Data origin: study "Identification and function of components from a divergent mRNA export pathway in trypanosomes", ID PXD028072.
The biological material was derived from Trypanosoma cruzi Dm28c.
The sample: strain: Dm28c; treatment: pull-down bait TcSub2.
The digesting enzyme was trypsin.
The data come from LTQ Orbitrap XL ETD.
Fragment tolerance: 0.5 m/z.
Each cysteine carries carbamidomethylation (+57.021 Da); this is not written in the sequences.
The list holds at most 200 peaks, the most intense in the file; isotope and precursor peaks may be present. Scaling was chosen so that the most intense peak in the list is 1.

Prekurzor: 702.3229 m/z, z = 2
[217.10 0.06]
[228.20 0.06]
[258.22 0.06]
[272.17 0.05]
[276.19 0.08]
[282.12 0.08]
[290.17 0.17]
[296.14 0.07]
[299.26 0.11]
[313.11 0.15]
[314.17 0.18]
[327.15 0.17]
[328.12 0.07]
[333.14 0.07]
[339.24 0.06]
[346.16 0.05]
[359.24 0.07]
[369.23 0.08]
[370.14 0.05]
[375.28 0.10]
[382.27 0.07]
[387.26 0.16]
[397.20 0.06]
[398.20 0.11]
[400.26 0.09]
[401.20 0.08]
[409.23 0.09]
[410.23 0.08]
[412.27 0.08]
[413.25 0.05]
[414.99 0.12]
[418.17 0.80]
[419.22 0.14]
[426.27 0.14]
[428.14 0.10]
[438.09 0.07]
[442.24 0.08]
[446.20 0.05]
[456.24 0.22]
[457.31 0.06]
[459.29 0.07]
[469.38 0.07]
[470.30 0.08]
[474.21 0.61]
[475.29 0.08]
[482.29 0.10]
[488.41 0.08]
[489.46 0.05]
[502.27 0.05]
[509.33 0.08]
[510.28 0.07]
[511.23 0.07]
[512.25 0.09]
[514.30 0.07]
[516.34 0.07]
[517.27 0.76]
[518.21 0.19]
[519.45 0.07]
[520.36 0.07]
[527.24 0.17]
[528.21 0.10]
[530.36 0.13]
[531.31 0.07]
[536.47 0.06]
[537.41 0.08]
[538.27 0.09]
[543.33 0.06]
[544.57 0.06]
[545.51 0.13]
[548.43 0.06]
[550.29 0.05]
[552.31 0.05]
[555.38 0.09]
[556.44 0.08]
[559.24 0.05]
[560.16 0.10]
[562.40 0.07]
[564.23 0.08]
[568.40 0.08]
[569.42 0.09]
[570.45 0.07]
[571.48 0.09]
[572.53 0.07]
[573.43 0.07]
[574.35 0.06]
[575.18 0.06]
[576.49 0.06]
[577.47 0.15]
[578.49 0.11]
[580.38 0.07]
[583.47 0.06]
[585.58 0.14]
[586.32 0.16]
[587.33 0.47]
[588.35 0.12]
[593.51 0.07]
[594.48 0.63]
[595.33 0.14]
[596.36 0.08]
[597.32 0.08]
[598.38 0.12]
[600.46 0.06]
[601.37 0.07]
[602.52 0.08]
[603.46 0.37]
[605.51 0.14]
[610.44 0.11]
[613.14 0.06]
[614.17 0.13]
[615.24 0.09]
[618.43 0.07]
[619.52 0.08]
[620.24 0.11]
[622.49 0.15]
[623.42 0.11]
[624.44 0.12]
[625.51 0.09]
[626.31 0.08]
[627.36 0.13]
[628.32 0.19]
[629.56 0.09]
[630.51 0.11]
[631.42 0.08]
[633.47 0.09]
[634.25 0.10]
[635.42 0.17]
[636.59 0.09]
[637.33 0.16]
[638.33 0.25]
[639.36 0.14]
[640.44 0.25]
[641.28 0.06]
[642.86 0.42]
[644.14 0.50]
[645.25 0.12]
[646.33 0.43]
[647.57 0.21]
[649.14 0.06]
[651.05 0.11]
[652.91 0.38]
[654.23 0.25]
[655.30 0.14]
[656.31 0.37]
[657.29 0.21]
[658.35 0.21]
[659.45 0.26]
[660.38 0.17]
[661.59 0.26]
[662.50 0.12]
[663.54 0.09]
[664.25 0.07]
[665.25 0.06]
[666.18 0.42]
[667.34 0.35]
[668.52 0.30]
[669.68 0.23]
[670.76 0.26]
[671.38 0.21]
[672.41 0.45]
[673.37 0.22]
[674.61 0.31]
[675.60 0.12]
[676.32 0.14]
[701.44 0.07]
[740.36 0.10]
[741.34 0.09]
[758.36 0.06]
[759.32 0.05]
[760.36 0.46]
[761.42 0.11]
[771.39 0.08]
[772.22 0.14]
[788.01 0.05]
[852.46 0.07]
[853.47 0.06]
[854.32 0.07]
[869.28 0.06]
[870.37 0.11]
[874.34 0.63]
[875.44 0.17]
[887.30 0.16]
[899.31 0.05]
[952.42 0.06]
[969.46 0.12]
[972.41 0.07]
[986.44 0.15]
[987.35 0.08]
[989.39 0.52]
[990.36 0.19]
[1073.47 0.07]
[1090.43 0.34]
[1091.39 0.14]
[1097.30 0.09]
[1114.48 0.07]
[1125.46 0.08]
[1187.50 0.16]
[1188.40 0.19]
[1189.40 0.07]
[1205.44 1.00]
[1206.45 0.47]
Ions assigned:
y2	290.17
b3-H2O	296.14
b3	314.17
b4-H2O	397.20
y3	418.17
y3+i	419.22
a5	502.27
b5-H2O	512.25
y4	517.27
y4+i	518.21
y10^2	603.46
y5-H2O	628.32
b6	644.14
b6+i	645.25
y5	646.33
y11^2	652.91
b7	758.36
y6	760.36
y6+i	761.42
b8-H2O	869.28
y7	874.34
y7+i	875.44
b8	887.30
y8-NH3	972.41
b9	986.44
b9+i	987.35
y8	989.39
y8+i	990.36
y9	1090.43
y9+i	1091.39
b10	1114.48
y10-H2O	1187.50
y10-NH3	1188.40
y10-NH3+i	1189.40
y10	1205.44
y10+i	1206.45
Best candidate: VVDTDNNEVQDR [firm, 99%]
Monoisotopic mass: 1402.6325 Da | Matched intensity: 32% | Backbone bonds with an ion: 10 of 11 | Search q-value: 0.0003 | Observed mass: 1402.631 Da | Stretches of unproven order: D11-R12